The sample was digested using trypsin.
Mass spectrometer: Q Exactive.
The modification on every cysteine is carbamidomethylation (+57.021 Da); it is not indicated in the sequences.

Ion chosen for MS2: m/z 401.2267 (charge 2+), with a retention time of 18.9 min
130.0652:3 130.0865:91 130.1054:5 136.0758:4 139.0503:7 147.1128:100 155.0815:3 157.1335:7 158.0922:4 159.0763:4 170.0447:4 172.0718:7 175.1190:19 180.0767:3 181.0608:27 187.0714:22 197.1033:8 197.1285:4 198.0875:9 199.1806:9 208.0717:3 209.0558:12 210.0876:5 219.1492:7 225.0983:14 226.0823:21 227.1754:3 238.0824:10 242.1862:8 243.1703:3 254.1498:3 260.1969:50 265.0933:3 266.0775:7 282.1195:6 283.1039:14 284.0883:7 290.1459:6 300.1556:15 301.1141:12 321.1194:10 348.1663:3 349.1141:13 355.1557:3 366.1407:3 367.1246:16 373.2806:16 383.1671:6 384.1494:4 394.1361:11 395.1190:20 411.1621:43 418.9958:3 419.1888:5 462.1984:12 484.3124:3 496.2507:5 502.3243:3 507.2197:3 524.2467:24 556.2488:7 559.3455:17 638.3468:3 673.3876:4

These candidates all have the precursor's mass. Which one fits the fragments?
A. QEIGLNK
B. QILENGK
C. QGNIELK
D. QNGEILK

D, QNGEILK.

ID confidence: firm
Ion assignments:
mz,ion
130.09,y1-NH3
147.11,y1
159.08,internal GE-CO
172.07,internal NG
187.07,internal GE
199.18,internal IL-CO
225.10,b2-H2O
226.08,b2-NH3
227.18,internal IL
242.19,y2-H2O
243.17,y2-NH3
260.20,y2
282.12,b3-H2O
283.10,b3-NH3
300.16,internal GEI
301.11,internal NGE
373.28,y3
411.16,b4-H2O
484.31,y4-H2O
502.32,y4
524.25,b5-H2O
559.35,y5
673.39,y6